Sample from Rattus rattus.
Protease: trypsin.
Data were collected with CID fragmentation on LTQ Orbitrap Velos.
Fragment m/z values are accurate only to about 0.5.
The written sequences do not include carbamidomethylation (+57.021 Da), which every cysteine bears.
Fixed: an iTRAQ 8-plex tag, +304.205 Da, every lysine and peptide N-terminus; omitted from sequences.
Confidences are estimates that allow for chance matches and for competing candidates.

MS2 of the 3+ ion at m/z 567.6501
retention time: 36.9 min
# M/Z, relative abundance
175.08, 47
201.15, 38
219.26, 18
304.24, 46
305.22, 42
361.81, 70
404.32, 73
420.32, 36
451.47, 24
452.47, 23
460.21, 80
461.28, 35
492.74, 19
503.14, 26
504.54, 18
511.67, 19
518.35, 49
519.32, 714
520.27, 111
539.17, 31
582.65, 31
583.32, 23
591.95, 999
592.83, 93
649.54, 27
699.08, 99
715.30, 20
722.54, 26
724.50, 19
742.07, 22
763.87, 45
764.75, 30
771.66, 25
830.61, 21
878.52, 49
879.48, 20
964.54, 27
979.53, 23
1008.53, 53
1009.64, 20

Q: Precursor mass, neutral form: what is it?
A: 1699.928 Da; that is (m/z − 1.00728) times 3.

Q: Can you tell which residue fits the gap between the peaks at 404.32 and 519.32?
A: With a residue mass of 115.03, aspartate (D) matches the gap of 115.00.

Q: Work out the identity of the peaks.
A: 175.08 y1 +R, 722.54 y3 +KD, 361.81 y3²⁺, 591.95 y7²⁺, 649.54 y8²⁺ +D, 404.32 b1 +V, 519.32 b2 +D, 979.53 b6, 763.87 b8²⁺ +KD, 520.27 b2 M+1

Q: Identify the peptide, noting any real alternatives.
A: VDPTFDKDR (95%)

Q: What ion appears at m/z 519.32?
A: At m/z 519.32: b2, corresponding to the first 2 residues (VD), charge 1+.

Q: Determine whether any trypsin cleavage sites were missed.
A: 1 left uncut: after K7.

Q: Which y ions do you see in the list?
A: y1, y3, y7 and y8.